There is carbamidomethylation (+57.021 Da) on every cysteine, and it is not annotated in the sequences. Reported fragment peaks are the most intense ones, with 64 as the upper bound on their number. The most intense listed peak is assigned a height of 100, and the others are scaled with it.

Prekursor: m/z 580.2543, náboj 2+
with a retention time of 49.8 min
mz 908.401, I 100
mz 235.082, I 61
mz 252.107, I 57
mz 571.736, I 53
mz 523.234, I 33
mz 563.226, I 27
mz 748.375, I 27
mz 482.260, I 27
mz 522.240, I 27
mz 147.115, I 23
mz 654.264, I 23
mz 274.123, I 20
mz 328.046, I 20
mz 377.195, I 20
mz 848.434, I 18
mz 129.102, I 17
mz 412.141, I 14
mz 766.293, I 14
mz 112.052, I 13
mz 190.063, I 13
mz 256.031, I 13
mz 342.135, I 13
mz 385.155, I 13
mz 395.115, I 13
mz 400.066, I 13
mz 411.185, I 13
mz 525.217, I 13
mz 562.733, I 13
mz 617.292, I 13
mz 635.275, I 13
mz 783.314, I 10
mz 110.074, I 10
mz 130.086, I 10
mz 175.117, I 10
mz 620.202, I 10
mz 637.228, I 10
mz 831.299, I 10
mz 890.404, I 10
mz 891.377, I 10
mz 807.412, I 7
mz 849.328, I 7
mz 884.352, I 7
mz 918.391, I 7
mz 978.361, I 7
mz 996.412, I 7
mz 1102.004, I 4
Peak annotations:
147.115  y1
748.375  y6
908.401  y7
523.234  y8++
252.107  b2
412.141  b3
525.217  b4
654.264  b5
783.314  b6
884.352  b7
129.102  y1-H2O
130.086  y1-NH3
890.404  y7-H2O
891.377  y7-NH3
235.082  b2-NH3
395.115  b3-NH3
637.228  b5-NH3
766.293  b6-NH3
571.736  prec-NH3++
274.123  CL internal
110.074  imm(H)
Peptide matches:
1. NHCLEETEK - near certain
Formula: C46H74N14O19S; Monoisotopic mass: 1158.4975 Da; Explained intensity: 61%; Cleavages seen: 8 of 8; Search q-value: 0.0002; Precursor neutral mass: 1158.494 Da; Residues the ladder does not order: none

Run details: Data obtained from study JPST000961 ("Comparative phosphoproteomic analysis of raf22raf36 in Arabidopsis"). Species: Arabidopsis thaliana. The study examines how the Raf-like kinases Raf36 and Raf22, which act downstream of SnRK2 kinases, shape abscisic acid (ABA) signalling in Arabidopsis. Phosphoproteomes of wild-type and raf22raf36-1 double mutant plants were compared to find proteins phosphorylated downstream of these kinases. Digestion: trypsin. Measured on TripleTOF 5600.